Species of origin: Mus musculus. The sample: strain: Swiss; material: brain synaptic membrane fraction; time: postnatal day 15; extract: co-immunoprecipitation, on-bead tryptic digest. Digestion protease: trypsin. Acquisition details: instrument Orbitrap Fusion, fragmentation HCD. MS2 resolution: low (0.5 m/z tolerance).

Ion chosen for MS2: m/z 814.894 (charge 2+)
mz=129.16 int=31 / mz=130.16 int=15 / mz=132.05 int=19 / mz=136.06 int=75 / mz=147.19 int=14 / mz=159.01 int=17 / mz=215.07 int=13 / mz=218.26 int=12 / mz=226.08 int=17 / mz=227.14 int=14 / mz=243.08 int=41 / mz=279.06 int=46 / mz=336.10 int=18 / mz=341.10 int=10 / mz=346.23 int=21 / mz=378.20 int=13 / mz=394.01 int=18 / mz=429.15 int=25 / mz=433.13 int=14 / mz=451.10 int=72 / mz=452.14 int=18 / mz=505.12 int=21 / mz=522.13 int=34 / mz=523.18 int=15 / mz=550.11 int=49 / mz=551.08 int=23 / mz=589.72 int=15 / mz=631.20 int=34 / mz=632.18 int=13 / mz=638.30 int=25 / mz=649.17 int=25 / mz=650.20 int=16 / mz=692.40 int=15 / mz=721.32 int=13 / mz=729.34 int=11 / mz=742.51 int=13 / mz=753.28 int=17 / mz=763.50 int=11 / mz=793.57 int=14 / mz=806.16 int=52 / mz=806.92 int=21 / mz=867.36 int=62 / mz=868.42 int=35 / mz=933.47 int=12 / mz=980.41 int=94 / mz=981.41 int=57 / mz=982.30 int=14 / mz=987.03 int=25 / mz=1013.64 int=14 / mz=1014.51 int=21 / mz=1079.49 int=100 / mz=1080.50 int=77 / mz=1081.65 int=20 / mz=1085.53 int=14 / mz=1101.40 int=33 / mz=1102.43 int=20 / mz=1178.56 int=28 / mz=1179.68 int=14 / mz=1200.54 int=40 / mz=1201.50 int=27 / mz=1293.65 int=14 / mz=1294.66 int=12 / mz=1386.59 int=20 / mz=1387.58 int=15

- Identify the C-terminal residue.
  Lysine, i.e. K.

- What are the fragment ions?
  y(3) 346.23 | y(5) 638.30 | y(6) 753.28 | y(7) 867.36 | y(8) 980.41 | y(9) 1079.49 | y(10) 1178.56 | y(10)++ 589.72 | y(11) 1293.65 | b(3) 336.10 | b(4) 451.10 | b(5) 550.11 | b(6) 649.17 | b(4)-H2O 433.13 | b(6)-H2O 631.20 | a(5) 522.13 | parent-H2O++ 806.16 | imm. Y 136.06 | b(4) isotope 452.14 | b(5) isotope 551.08 | b(6)-H2O isotope 632.18 | y(7) isotope 868.42 | y(8) isotope 981.41 | y(9) isotope 1080.50 | y(10) isotope 1179.68 | y(11) isotope 1294.66

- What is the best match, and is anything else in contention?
  GDYDVVINDYEKAK - very high, 99%

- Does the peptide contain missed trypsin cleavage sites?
  1 (after K12).

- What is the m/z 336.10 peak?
  m/z 336.10, ion b(3), the first 3 residues (GDY), charge 1+.

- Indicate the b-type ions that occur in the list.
  b3, b4, b5 and b6.